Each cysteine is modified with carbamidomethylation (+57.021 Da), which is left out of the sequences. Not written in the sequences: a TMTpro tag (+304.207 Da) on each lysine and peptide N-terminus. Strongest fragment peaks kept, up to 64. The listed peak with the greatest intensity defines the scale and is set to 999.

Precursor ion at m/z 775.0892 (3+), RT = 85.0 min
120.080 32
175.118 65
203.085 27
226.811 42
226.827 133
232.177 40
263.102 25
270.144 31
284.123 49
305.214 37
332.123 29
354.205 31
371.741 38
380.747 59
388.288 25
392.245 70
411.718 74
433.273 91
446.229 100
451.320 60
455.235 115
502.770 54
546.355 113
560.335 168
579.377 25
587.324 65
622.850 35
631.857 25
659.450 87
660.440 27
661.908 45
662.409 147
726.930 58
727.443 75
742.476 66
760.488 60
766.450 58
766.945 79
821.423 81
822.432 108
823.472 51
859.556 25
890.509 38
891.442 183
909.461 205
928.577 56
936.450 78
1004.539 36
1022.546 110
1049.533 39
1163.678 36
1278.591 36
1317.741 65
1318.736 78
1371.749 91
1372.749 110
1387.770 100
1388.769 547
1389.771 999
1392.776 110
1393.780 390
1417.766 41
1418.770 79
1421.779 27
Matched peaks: {"175.118": "y1", "587.324": "y6", "821.423": "y8", "936.450": "y9", "1049.533": "y10", "433.273": "b1", "546.355": "b2", "760.488": "b4", "859.556": "b5", "742.476": "b4-H2O", "928.577": "b6-H2O", "120.080": "immonium F", "305.214": "whole tag"}
Possible identities:
1. QIITVSVNDLDSFGQGVAR - good, 90%
PTMs: only the fixed ones
Elemental formula: C95[13C]7H168N26[15N]2O33
Mass error: -2.0 ppm
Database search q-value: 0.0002
Residues the ladder does not order: I3-T4, S6-D9, S12-F13, G14-A18

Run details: Digest: trypsin. Run on Orbitrap Fusion Lumos.